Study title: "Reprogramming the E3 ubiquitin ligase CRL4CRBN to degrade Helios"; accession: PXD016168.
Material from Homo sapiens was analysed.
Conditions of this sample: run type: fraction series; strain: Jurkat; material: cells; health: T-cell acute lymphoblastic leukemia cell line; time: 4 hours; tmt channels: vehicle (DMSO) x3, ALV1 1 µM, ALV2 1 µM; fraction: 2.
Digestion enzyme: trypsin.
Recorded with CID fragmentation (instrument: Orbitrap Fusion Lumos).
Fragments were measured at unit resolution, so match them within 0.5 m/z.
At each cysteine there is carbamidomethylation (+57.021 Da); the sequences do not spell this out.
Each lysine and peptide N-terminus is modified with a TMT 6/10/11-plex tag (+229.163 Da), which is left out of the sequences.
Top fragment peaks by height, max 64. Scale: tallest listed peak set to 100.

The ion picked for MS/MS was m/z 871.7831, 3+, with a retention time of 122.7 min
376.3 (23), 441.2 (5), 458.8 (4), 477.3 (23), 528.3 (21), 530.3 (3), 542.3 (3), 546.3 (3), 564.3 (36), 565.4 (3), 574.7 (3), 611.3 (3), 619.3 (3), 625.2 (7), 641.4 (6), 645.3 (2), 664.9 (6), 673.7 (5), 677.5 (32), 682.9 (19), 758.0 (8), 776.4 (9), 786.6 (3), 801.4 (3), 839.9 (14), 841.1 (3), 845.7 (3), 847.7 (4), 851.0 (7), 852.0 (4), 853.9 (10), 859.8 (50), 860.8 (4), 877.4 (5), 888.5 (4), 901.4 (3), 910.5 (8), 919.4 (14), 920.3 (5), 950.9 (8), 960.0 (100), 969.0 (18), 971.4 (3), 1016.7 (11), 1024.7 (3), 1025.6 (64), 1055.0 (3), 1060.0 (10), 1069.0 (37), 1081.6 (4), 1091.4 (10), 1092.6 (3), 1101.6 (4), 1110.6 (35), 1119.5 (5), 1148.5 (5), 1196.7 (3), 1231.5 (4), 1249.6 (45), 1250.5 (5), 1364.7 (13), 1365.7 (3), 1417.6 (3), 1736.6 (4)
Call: AASADS(fo)TTEGTPADGFTVLSTK
Assignment confidence: 50%
Alternatives: AASADST(fo)TEGTPADGFTVLSTK, 20%; AASADSTT(fo)EGTPADGFTVLSTK, 20%
Positional isomers that this scan does not fully resolve.
Organism: Homo sapiens
Measured neutral mass: 2612.327 Da
Assigned peaks (best match):
- b(18)-H2O 2+, 960.0
- b(19) 2+, 1025.6
- b(16)-H2O 2+, 859.8
- b(11), 1249.6
- b(20) 2+, 1069.0
- y(3), 564.3
- b(21)-H2O 2+, 1110.6
- y(4), 677.5
- y(2), 477.3
- y(1), 376.3
- y(11) 2+, 682.9
- b(18) 2+, 969.0
- b(17) 2+, 919.4
- y(11), 1364.7
- b(19)-H2O 2+, 1016.7
- b(20)-H2O 2+, 1060.0
- b(9), 1091.4
- y(5), 776.4
- b(17)-H2O 2+, 910.5
- b(14)-H2O 2+, 758.0
- b(11) 2+, 625.2
- b(12)-H2O 2+, 664.9
- b(3)-H2O, 441.2
- b(11) 13C, 1250.5
- b(21) 2+, 1119.5
- b(10), 1148.5
- y(8), 1081.6
- b(11)-H2O, 1231.5
- b(16), 1736.6
- y(9), 1196.7
- b(13), 1417.6
- y(7), 1024.7
- y(11) 13C, 1365.7
- b(9) 13C, 1092.6
- y(3) 13C, 565.4
- b(4), 530.3
- b(5), 645.3